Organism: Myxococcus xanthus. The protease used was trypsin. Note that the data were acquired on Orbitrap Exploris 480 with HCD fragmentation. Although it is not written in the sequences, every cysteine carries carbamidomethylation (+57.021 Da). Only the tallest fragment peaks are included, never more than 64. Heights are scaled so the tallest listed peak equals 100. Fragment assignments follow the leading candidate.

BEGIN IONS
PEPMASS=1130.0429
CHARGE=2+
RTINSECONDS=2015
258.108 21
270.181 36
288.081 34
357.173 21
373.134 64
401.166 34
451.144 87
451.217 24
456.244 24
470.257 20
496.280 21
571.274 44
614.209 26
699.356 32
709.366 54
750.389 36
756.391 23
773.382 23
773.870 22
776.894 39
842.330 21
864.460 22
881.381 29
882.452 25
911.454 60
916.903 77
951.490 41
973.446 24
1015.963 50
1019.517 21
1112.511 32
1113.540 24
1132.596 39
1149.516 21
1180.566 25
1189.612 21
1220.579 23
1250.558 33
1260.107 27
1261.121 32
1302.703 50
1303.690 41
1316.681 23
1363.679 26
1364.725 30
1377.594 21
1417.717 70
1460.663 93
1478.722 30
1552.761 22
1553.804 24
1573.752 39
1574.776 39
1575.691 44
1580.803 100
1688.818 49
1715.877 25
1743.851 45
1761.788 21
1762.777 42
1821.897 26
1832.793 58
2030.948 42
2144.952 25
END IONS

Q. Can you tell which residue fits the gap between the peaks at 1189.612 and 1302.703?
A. The step is 113.091; leucine or isoleucine (L/I) has residue mass 113.084 and matches it.

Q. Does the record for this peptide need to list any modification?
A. Nope.

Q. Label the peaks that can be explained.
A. 1688.82 is y15, 270.18 is b3, 456.24 is b5, 571.27 is b6, 882.45 is b9, 1019.52 is b10, 1132.60 is b11, 1189.61 is b12, 1302.70 is b13, 1417.72 is b14, 709.37 is b14(2+), 1580.80 is b15, 1743.85 is b16, 2030.95 is b19, 1015.96 is b19(2+), 1460.66 is y13-H2O, 1573.75 is y14-H2O, 864.46 is b9-H2O, 258.11 is AGE internal, 288.08 is GDD internal, 357.17 is VAGE internal, 373.13 is AGED internal, 401.17 is GDDL internal, 451.14 is YGDD internal

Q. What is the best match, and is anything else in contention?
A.
1. VVAGEDPITHLGLDYYGDDLP (near certain)

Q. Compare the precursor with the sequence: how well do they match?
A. From the calculated m/z, 1130.0444, an error of -1.3 ppm follows.